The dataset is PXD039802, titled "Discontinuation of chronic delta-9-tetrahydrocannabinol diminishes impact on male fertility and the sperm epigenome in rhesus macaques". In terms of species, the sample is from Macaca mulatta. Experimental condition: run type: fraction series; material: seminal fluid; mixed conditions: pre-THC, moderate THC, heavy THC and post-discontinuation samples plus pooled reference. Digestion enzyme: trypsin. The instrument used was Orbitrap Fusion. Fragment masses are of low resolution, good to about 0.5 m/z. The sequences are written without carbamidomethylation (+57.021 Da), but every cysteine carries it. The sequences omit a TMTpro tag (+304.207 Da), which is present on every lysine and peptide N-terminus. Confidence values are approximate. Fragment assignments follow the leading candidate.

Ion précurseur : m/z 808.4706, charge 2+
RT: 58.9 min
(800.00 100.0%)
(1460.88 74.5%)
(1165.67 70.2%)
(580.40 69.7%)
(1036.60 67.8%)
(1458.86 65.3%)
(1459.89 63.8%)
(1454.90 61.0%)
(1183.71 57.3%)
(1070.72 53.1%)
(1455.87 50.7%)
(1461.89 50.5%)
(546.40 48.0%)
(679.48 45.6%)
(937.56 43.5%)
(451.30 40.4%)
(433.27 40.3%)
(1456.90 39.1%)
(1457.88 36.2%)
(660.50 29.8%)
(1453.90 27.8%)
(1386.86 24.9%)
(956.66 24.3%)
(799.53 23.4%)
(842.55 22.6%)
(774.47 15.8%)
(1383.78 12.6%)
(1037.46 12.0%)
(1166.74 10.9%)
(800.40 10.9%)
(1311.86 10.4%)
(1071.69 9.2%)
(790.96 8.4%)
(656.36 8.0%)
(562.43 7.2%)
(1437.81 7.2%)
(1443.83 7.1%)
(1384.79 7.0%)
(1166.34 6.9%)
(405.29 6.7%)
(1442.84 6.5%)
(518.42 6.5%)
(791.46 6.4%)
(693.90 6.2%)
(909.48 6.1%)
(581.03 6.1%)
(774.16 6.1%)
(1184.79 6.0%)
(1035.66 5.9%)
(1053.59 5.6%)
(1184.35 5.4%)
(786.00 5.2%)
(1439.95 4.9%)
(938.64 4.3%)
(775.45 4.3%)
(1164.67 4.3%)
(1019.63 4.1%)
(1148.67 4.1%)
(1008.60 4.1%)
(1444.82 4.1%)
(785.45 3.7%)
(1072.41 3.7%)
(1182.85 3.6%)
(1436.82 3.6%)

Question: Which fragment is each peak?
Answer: [(451.30, "y1"), (580.40, "y2"), (679.48, "y3"), (842.55, "y4"), (956.66, "y5"), (1070.72, "y6"), (1183.71, "y7"), (433.27, "b1"), (546.40, "b2"), (660.50, "b3"), (774.47, "b4"), (937.56, "b5"), (1036.60, "b6"), (1165.67, "b7"), (562.43, "y2-H2O"), (1053.59, "y6-NH3"), (1019.63, "b6-NH3"), (1148.67, "b7-NH3"), (405.29, "a1"), (518.42, "a2"), (909.48, "a5"), (1008.60, "a6"), (799.53, "p-H2O^2"), (775.45, "b4 isotope"), (1037.46, "b6 isotope"), (1071.69, "y6 isotope")]

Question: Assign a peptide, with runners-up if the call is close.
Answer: {"QINNYVEK": "secure, 99%"}

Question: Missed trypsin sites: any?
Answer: There are none.

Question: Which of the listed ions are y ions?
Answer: y1, y2, y3, y4, y5, y6 and y7.

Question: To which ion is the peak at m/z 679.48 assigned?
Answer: The m/z 679.48 peak is y3, meaning the last 3 residues (VEK), charge 1+.